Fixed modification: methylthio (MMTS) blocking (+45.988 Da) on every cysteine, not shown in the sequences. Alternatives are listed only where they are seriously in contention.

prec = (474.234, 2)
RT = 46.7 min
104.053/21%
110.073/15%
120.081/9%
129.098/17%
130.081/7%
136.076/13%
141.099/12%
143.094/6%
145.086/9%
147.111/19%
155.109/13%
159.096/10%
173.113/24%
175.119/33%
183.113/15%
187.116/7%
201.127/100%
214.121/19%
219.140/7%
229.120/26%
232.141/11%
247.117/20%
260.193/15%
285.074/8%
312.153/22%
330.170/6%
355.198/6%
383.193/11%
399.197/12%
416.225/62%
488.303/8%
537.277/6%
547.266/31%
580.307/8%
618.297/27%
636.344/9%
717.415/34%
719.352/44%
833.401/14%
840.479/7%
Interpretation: DLTAMPSGR (very strong, 99%)
Monoisotopic mass: 946.4542 Da; Matched intensity: 55%; Bond coverage: 6 of 8; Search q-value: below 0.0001; Organism: Gallus gallus; Order not shown by the fragments: D1-L2, P6-S7
Matched peaks: y1 = 175.119; y2 = 232.141; y4 = 416.225; y5 = 547.266; y6 = 618.297; y7 = 719.352; b2 = 229.120; b3 = 330.170; y4-NH3 = 399.197; b3-H2O = 312.153; b4-H2O = 383.193; a2 = 201.127; imm M = 104.053

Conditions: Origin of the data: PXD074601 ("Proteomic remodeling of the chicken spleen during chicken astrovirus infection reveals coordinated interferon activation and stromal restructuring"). The analysed material came from Gallus gallus. Sample details: strain: specific-pathogen-free White Leghorn; material: spleen; time: 4 days post-infection. The sample was digested using trypsin. Acquisition was done on Q Exactive.